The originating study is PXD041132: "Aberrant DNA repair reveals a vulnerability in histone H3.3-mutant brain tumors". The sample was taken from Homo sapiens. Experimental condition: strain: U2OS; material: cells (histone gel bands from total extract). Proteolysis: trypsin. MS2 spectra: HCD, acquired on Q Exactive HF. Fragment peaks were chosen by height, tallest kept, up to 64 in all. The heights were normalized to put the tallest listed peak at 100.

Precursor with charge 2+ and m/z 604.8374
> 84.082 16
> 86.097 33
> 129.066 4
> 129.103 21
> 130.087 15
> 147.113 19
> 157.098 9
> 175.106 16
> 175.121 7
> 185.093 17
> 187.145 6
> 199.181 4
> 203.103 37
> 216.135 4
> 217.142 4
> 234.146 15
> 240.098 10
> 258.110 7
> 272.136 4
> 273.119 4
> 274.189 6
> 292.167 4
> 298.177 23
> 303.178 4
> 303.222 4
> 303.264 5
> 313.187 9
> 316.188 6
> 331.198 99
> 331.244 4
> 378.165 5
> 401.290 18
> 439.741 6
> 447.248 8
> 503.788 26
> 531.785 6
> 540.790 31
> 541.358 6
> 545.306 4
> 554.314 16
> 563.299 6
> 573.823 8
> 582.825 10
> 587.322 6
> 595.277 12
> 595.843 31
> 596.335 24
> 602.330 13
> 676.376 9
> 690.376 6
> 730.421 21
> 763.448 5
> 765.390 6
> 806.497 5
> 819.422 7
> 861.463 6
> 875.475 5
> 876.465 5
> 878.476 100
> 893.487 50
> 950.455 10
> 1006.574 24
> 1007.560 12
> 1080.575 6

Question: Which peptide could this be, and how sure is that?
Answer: TTIYKRDPSK
Chance of being right: 99%

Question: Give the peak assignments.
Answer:
147.113  y1 +K
234.146  y2 +S
331.198  y3 +P
602.330  y5 +RD
730.421  y6 +K
893.487  y7 +Y
447.248  y7 2+
1006.574  y8 +I
503.788  y8 2+
554.314  y9 2+ +T
203.103  b2 +TT
316.188  b3 +I
763.448  b6 +YKR
878.476  b7 +D
439.741  b7 2+
531.785  b9 2+ +PS
129.103  y1-H2O
130.087  y1-NH3
216.135  y2-H2O
313.187  y3-H2O
875.475  y7-H2O
876.465  y7-NH3
545.306  y9-H2O 2+
185.093  b2-H2O
298.177  b3-H2O
175.106  a2
272.136  int(RD)
292.167  int(YK)
563.299  int(YKRD)
84.082  K-NH3 immonium
86.097  L/I immonium

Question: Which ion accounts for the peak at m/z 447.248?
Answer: The signal at m/z 447.248 corresponds to y7 2+, namely the last 7 residues (YKRDPSK), charge 2+.

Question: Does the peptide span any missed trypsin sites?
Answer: The number of missed sites is 2: after K5 and R6.

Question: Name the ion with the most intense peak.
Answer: At m/z 878.476: b7, corresponding to the first 7 residues (TTIYKRD), charge 1+.